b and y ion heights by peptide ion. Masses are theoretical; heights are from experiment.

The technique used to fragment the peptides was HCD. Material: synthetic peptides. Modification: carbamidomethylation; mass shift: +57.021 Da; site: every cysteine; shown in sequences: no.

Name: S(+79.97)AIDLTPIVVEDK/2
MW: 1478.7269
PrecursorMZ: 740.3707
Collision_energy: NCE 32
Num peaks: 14
147.113 10 y1+
239.043 11 b2+
262.140 13 y2+
352.127 33 b3+
391.182 15 y3+
400.232 4 y7++
467.154 12 b4+
490.251 33 y4+
589.319 20 y5+
799.456 100 y7+
900.504 62 y8+
1013.588 30 y9+
1128.615 83 y10+
1241.699 6 y11+

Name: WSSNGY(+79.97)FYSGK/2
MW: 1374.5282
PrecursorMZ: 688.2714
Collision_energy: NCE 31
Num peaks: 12
147.113 37 y1+
204.134 47 y2+
274.119 37 b2+
291.166 79 y3+
454.230 49 y4+
601.298 55 y5+
844.328 23 y6+
901.349 91 y7+
1015.392 47 y8+
1102.424 100 y9+
1172.408 19 b9+
1189.456 87 y10+

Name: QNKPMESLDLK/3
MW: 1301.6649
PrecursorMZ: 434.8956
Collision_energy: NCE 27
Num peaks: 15
147.113 35 y1+
243.109 1 b2+
244.658 2 y4++
260.197 100 y2+
288.174 3 y5++
375.224 28 y3+
466.742 5 y8++
488.308 18 y4+
522.245 2 b9++
530.789 8 y9++
575.340 62 y5+
587.810 4 y10++
704.383 32 y6+
835.423 7 y7+
932.476 23 y8+